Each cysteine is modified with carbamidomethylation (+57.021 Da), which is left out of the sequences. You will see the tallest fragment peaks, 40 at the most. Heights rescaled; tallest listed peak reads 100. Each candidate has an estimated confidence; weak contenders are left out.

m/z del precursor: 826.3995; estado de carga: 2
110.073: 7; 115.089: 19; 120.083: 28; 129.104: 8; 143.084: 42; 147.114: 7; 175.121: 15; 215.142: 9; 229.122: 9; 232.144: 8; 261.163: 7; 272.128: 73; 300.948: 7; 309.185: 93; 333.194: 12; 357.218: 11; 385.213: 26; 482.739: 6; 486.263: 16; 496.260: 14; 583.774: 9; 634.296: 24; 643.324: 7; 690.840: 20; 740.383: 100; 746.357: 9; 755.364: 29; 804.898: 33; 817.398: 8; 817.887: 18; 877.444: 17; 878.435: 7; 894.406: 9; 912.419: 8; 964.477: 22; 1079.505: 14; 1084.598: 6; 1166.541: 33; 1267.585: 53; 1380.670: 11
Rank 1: [Carbamyl]-VEITSDSHPFYTGR 85%; alternatively none of these 15%
Modifications: carbamylation on the N-terminus
Formula: C72H106N20O25
Neutral mass: 1650.784 Da
Fragment matches:
110.073 → Imm-H
115.089 → a1
120.083 → Imm-F
143.084 → b1
175.121 → y1
215.142 → internal IT
232.144 → y2
272.128 → b2
333.194 → y3
357.218 → a3
385.213 → b3
482.739 → y8^2
486.263 → b4
496.260 → y4
583.774 → y10^2
634.296 → y11^2
643.324 → y5
690.840 → y12^2
740.383 → y6
746.357 → y13-18^2
755.364 → y13^2
817.398 → parent-18^2
817.887 → parent-17^2
877.444 → y7
894.406 → b8-18
912.419 → b8
964.477 → y8
1079.505 → y9
1166.541 → y10
1267.585 → y11
1380.670 → y12

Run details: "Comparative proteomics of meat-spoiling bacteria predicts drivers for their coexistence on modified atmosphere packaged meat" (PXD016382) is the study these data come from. Experimental condition: material: bacterial cells; medium: meat simulation medium; time: exponential growth phase. Proteins were proteolysed with trypsin. Instrument: Q Exactive HF-X; fragmentation: HCD.